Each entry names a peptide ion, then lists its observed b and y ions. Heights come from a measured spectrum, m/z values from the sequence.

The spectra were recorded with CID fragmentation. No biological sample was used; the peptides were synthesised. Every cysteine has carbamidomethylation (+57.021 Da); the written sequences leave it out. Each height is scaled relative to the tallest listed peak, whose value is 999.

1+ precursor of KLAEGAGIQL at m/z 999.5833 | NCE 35
442.27,70 = b4
499.29,130 = b5
558.32,70 = y6
570.32,180 = b6
627.35,160 = b7
687.37,60 = y7
740.43,999 = b8
758.40,80 = y8
868.49,559 = b9
871.49,40 = y9

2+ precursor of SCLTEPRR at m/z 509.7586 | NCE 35
175.12,260 = y1
248.07,240 = b2
279.16,10 = y4²⁺
329.69,70 = y5²⁺
331.22,40 = y2
361.15,150 = b3
386.23,170 = y6²⁺
422.70,60 = b7²⁺
428.27,999 = y3
462.20,260 = b4
466.24,260 = y7²⁺
557.32,80 = y4
591.24,80 = b5
658.36,200 = y5
771.45,100 = y6
844.40,350 = b7

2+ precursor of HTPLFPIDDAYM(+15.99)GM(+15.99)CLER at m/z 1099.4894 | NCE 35
449.25,20 = b4
577.28,20 = y4
596.32,100 = b5
781.33,60 = y6
801.83,170 = y13²⁺
806.46,20 = b7
875.37,160 = y14²⁺
921.48,160 = b8
928.37,40 = y7
980.44,999 = y16²⁺
1030.96,190 = y17²⁺
1036.51,220 = b9
1091.43,110 = y8
1162.47,230 = y9
1270.61,30 = b11
1277.50,270 = y10
1392.52,60 = y11
1417.65,20 = b12
1474.67,10 = b13
1505.61,20 = y12
1602.66,450 = y13
1749.73,60 = y14
1959.86,210 = y16

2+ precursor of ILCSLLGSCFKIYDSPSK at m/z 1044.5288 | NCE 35
331.20,80 = y3
387.21,30 = b3
418.23,410 = y4
474.24,160 = b4
533.26,80 = y5
542.79,50 = y9²⁺
587.32,110 = b5
622.80,10 = y10²⁺
666.32,20 = y11²⁺
694.83,10 = y12²⁺
696.32,310 = y6
700.41,70 = b6
751.37,60 = y13²⁺
757.43,40 = b7
778.40,10 = b13²⁺
807.91,20 = y14²⁺
809.40,180 = y7
844.46,30 = b8
851.43,120 = y15²⁺
879.43,30 = b15²⁺
931.44,420 = y16²⁺
937.50,140 = y8
971.48,120 = b17²⁺
987.99,140 = y17²⁺
1004.49,60 = b9
1084.57,130 = y9
1151.56,30 = b10
1244.60,230 = y10
1279.65,50 = b11
1331.63,270 = y11
1388.65,999 = y12
1392.74,300 = b12
1501.74,450 = y13
1555.80,110 = b13
1614.82,60 = y14
1670.83,689 = b14
1701.85,70 = y15
1757.86,90 = b15
1861.88,20 = y16